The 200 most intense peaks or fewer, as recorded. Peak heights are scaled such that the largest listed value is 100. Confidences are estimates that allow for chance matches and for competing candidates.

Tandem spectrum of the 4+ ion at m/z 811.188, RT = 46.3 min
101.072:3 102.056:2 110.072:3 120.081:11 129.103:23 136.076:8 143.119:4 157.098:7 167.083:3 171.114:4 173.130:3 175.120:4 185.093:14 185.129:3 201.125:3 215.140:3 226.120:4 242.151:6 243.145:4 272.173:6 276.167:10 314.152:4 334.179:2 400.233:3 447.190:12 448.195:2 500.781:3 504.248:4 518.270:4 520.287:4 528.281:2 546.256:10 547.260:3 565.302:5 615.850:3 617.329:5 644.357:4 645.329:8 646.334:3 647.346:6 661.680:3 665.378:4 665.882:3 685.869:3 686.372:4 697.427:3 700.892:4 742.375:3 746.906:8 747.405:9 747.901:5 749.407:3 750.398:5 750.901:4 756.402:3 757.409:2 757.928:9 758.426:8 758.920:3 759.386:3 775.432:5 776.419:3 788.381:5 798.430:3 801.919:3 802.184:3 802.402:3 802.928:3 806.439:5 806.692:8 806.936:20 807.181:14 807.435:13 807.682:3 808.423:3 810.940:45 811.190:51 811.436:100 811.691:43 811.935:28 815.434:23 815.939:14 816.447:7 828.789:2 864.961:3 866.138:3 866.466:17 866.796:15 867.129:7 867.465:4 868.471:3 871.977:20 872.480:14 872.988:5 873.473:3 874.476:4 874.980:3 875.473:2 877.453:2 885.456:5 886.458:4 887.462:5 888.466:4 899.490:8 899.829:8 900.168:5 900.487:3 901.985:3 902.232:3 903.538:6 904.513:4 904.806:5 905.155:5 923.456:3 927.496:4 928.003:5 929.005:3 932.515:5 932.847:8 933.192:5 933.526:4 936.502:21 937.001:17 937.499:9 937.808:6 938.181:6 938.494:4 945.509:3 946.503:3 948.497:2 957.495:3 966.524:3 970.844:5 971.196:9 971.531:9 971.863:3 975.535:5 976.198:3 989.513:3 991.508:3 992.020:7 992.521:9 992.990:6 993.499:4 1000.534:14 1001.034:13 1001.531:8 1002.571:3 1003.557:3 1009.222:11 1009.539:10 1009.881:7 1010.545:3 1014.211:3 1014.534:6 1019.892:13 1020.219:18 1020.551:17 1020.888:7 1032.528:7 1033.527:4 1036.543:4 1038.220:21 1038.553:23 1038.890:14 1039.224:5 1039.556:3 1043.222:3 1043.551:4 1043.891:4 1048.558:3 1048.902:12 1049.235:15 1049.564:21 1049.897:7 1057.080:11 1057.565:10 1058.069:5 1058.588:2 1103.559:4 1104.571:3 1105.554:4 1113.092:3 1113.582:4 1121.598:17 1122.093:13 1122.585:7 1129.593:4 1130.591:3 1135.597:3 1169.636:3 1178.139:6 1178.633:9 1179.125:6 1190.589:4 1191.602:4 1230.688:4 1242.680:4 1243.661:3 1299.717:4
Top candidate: PSFDVVNKIELQELDNAVNNVKKEIETR - 99%
PTMs: none | Formula: C141H233N39O48 | Calculated monoisotopic mass: 3240.6990 Da | Observed mass: 3240.723 Da
Fragment annotation:
101.072 Q immonium
102.056 E immonium
120.081 F immonium
143.119 AV-CO internal
157.098 a2
167.083 b2-H2O
171.114 AV internal
175.120 y1
185.093 b2
242.151 LQ internal
243.145 NK internal
276.167 y2
314.152 b3-H2O
447.190 b4
448.195 b4 M+1
500.781 b9^2
546.256 b5
547.260 b5 M+1
565.302 b10^2
615.850 y10^2
617.329 a6
645.329 b6
646.334 b6 M+1
647.346 y5
665.378 y11^2
665.882 y11^2 M+1
685.869 b12^2
686.372 b12^2 M+1
700.892 y12^2
749.407 y13-NH3^2
750.398 b13^2
750.901 b13^2 M+1
757.928 y13^2
758.426 y13^2 M+1
759.386 b7
775.432 y6
798.430 b14-NH3^2
806.439 y14-H2O^2
806.692 precursor-H2O^4
806.936 b14^2
807.435 b14^2 M+1
811.190 precursor^4
811.436 precursor^4 M+1
811.691 precursor^4 M+2
811.935 precursor^4 M+3
815.434 y14^2
815.939 y14^2 M+1
816.447 y14^2 M+2
866.466 y22^3
866.796 y22^3 M+1
867.129 y22^3 M+2
867.465 y22^3 M+3
871.977 y15^2
872.480 y15^2 M+1
872.988 y15^2 M+2
887.462 b8
888.466 b8 M+1
899.490 y23^3
899.829 y23^3 M+1
900.168 y23^3 M+2
903.538 y7
927.496 y16-H2O^2
928.003 y16-H2O^2 M+1
932.515 y24^3
932.847 y24^3 M+1
936.502 y16^2
937.001 y16^2 M+1
937.499 y16^2 M+2
948.497 b17-NH3^2
970.844 y25^3
989.513 b26^3
991.508 y17-H2O^2
992.020 y17-NH3^2
992.521 y17-NH3^2 M+1
1000.534 b9
1001.531 b9 M+1
1019.892 y26^3
1020.219 y26^3 M+1
1020.551 y26^3 M+2
1020.888 y26^3 M+3
1048.558 y18-NH3^2
1048.902 y27^3
1049.235 y27^3 M+1
1049.564 y27^3 M+2
1049.897 y27^3 M+3
1057.080 y18^2
1113.092 y19-NH3^2
1121.598 y19^2
1122.093 y19^2 M+1
1129.593 b10
1130.591 b10 M+1
1169.636 y20-NH3^2
1178.139 y20^2
1178.633 y20^2 M+1
1179.125 y20^2 M+2
1230.688 y10
1242.680 b11

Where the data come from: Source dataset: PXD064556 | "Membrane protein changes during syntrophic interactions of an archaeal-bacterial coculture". Organisms in this study: Nitratidesulfovibrio vulgaris str. Hildenborough and Methanococcus maripaludis S2. The sample: material: whole cells; medium: CCMA medium, anaerobic, 37 °C; time: stationary phase. The peptides result from digestion with trypsin. Setup: Orbitrap Exploris 480, HCD.